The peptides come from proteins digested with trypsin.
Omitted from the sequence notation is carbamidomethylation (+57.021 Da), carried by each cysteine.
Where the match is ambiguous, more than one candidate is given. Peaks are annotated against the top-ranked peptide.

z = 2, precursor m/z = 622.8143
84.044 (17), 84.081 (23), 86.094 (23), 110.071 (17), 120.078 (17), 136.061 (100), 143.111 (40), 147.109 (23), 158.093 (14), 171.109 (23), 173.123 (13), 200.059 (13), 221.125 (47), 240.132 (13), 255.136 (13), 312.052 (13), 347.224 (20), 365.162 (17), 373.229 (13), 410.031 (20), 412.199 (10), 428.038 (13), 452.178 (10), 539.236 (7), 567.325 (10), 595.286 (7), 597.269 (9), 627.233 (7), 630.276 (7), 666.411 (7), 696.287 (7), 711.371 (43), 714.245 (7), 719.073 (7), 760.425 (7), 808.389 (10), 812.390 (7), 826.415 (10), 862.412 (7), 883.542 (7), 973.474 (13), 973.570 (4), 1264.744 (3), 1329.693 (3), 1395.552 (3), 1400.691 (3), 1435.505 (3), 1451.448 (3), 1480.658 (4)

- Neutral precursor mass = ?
  With 1.00728 as the proton mass, (m/z − 1.00728) × 2 = 1243.614 Da.

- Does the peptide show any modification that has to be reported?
  No, none.

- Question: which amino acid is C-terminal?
  Lysine (K)

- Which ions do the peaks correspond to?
  84.081 -> imm(K-NH3); 86.094 -> imm(L/I); 120.078 -> imm(F); 147.109 -> y1; 171.109 -> b2; 347.224 -> y3; 567.325 -> y5; 711.371 -> y7; 808.389 -> y8-H2O; 826.415 -> y8; 973.474 -> y9

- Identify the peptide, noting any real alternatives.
  GITFDSGGYSIK
Match confidence: almost certain, 99%
Lower-ranked matches: none in contention

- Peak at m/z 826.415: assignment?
  m/z: 826.415 | Ion: y8 | Description: the last 8 residues (DSGGYSIK), charge 1+